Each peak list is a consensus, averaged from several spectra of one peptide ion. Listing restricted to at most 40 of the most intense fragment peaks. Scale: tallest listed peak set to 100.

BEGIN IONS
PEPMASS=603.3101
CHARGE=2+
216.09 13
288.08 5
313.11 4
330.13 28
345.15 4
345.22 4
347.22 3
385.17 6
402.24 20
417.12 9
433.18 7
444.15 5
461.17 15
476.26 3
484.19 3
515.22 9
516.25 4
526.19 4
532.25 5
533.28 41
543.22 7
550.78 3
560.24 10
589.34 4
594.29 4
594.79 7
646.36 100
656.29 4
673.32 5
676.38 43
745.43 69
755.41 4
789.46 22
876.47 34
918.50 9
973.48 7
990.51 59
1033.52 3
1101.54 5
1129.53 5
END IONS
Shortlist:
1) SQNMVLMGGLR (confident)
Modifications: none
Share of listed intensity explained: 77%
Backbone bonds with an ion: 7 of 10
Protein match: NAD(P)H-quinone oxidoreductase subunit 5, chloroplastic (ndhF, P46620)
Residues whose order the peaks leave open: S1-Q2, G9-R11
Assigned peaks:
mz,ion
646.36,y6
745.43,y7
990.51,y9
533.28,y5
876.47,y8
330.13,b3
402.24,y4
461.17,b4
216.09,b2
560.24,b5
973.48,y9-17
433.18,a4
594.79,parent-17(2+)
543.22,b5-17
1101.54,y10-17
444.15,b4-17
673.32,b6
532.25,a5
516.25,y5-17
345.15,internal NMV
313.11,b3-17
656.29,b6-17
594.29,parent-18(2+)
345.22,y3

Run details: This one is from Zea mays. The method of fragmentation was CID.